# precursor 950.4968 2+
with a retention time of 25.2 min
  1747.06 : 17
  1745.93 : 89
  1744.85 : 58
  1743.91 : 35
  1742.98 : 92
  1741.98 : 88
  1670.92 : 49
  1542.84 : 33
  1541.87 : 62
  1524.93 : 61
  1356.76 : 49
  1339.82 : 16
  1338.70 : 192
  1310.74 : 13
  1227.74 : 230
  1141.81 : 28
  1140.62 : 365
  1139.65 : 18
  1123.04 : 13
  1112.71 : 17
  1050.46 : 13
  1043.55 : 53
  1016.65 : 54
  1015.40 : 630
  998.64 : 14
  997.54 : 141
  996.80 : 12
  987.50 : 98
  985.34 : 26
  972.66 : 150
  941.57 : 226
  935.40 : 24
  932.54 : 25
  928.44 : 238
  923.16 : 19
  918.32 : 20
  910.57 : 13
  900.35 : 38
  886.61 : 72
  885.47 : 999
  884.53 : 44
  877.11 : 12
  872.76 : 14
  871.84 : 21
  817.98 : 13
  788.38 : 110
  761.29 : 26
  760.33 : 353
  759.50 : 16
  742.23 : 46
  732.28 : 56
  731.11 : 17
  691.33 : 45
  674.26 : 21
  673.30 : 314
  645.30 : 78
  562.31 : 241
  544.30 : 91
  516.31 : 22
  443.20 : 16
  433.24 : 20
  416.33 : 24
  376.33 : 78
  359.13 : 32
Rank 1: [TMT6plex]-EGQESPASPPEWK[TMT6plex] (firm, 99%)
Modified residues: a TMT 6/10/11-plex tag on the N-terminus and a TMT 6/10/11-plex tag on K13
Chemical formula: C79[13C]8H132N18[15N]2O27
Calculated mass: 1898.9780 Da
Intensity explained: 84%
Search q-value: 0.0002
Protein match: Dimethylglycine dehydrogenase, mitochondrial (Dmgdh, Q9DBT9)
Residues: 28-40
Order not fixed by the main ion series: none
Peak identities: b1 (359.13); y1 (376.33); b2 (416.33); a3 (516.31); b3 (544.30); y2 (562.31); a4 (645.30); b4 (673.30); b4 isotope (674.26); y3 (691.33); a5 (732.28); b5-H2O (742.23); b5 (760.33); b5 isotope (761.29); y4 (788.38); y5 (885.47); y5 isotope (886.61); b7 (928.44); precursor-H2O^2 (941.57); y6 (972.66); a8 (987.50); b8-H2O (997.54); b8-H2O isotope (998.64); b8 (1015.40); y7 (1043.55); y8 (1140.62); y8 isotope (1141.81); y9 (1227.74); b11 (1338.70); b11 isotope (1339.82); y10 (1356.76); y12 (1541.87); y12 isotope (1542.84)

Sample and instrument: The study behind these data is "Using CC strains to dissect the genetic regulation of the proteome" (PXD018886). The sample was prepared from Mus musculus. Sample conditions: material: liver; strain: Collaborative Cross inbred strains (mixed); mixed: 10 Collaborative Cross mice of both sexes plus pooled reference channel. Proteolytic enzyme: trypsin. Spectra were acquired by CID fragmentation; the instrument was Orbitrap Fusion Lumos. Expect fragment mass errors of up to 0.5 m/z.